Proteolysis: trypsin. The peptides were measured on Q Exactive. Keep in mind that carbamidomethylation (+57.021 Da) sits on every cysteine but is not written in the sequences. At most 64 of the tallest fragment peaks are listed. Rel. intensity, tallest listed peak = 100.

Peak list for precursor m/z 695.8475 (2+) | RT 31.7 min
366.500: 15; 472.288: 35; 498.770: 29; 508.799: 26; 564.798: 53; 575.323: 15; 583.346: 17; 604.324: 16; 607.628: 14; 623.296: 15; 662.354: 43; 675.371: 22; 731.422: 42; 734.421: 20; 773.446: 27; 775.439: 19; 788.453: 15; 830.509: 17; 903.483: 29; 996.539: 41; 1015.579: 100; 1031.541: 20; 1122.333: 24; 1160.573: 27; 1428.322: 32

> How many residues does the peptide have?
12 residues.

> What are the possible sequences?
#1 TEEQQLSAELSR | 0.99

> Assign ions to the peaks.
* 575.32 = y5
* 662.35 = y6
* 775.44 = y7
* 903.48 = y8
* 1031.54 = y9
* 1160.57 = y10

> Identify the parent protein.
Nuclear cap-binding protein subunit 1 (ABH1, Q9SIU2), residues 495 to 506 (not unique: other genes encoding it, 4).

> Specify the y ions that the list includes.
y5, y6, y7, y8, y9 and y10.

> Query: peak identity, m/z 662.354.
mz=662.354; ion=y6; description=the last 6 residues (SAELSR), charge 1+